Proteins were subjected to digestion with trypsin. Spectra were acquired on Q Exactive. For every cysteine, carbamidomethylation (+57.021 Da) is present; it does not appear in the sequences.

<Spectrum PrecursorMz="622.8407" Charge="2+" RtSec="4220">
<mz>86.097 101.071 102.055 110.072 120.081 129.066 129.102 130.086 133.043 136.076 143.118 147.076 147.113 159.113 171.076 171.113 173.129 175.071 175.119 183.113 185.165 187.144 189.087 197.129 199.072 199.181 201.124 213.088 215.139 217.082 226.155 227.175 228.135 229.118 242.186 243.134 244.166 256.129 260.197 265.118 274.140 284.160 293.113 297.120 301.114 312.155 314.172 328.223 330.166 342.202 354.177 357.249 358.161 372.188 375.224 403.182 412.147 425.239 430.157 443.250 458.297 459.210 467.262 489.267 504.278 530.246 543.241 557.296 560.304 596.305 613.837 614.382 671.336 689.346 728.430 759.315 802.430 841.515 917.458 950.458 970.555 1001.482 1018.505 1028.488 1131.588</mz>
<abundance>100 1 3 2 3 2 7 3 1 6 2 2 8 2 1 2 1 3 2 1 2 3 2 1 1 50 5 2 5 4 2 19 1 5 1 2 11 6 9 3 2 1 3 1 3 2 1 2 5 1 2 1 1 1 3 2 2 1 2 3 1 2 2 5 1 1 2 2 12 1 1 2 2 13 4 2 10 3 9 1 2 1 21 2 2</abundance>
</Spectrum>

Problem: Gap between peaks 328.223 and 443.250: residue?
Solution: The observed gap, 115.027, agrees with the residue mass of aspartate (D), 115.027.

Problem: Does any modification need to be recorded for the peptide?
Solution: None to report.

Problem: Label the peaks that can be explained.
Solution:
ion	m/z
y1	147.11
y2	260.20
y3	375.22
y4	489.27
y5	560.30
y6	689.35
y7	802.43
y8	917.46
y9	1018.51
y10	1131.59
b2	227.18
b3	328.22
b4	443.25
y1-H2O	129.10
y1-NH3	130.09
y2-H2O	242.19
y6-H2O	671.34
y9-NH3	1001.48
y10-H2O(2+)	557.30
b4-H2O	425.24
a2	199.18
prec-H2O(2+)	613.84
internal LT-CO	187.14
internal TD-CO	189.09
internal LT-H2O	197.13
internal TD-H2O	199.07
internal DI-CO	201.12
internal LT	215.14
internal TD	217.08
internal DI	229.12
internal IE	243.13
internal AND	301.11
internal LTD-H2O	312.16
internal IEA	314.17
internal LTD	330.17
internal DIE	358.16
internal EAND	430.16
internal TDIE	459.21
imm L/I	86.10
imm E	102.06

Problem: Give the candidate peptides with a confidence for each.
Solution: ILTDIEANDLK
Certainty: confident, 99%

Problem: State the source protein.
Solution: 5-phosphohydroxy-L-lysine phospho-lyase (phykpl, A0A8C4FDV3), residues 446 to 456.

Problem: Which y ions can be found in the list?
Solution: y1, y2, y3, y4, y5, y6, y7, y8, y9 and y10.

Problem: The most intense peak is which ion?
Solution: What appears at m/z 86.097 is imm L/I, namely the immonium ion of leucine or isoleucine.

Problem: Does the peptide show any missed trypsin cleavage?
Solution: Missed sites: 0.